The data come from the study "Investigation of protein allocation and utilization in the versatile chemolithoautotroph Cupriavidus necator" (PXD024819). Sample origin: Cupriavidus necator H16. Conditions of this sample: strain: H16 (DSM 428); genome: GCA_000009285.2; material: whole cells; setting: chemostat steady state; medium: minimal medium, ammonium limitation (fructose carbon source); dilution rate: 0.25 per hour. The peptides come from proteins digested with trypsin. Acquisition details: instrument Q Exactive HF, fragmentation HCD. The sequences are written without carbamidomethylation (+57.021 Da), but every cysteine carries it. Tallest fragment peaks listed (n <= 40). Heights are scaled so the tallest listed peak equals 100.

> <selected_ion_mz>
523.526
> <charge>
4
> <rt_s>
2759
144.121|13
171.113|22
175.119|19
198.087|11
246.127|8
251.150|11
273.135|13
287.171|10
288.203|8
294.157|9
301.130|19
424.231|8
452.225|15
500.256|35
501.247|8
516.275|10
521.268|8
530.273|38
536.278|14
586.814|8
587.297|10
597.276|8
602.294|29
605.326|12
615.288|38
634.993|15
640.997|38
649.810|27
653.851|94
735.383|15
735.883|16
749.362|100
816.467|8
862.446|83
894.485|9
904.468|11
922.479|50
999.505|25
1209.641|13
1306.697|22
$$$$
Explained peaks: 175.119 = y1, 501.247 = y3, 602.294 = y4, 749.362 = y5, 862.446 = y6, 999.505 = y7, 500.256 = y7++, 1209.641 = y9, 605.326 = y9++, 1306.697 = y10, 653.851 = y10++, 735.383 = y11++, 536.278 = y12+++, 640.997 = y16+++, 171.113 = b2, 251.150 = internal-IH, 273.135 = internal-HY-CO, 294.157 = internal-GVH, 301.130 = internal-HY, 735.883 = y11++ isotope
Likeliest peptide: GIGTGVHYPPIHLFTYYR (confidence 0.99)
Modifications: none | Formula: C101H143N25O24 | Theoretical neutral mass: 2090.0738 Da | Share of listed intensity explained: 66% | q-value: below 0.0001 | Organism: Cupriavidus necator | Neutral mass: 2090.075 Da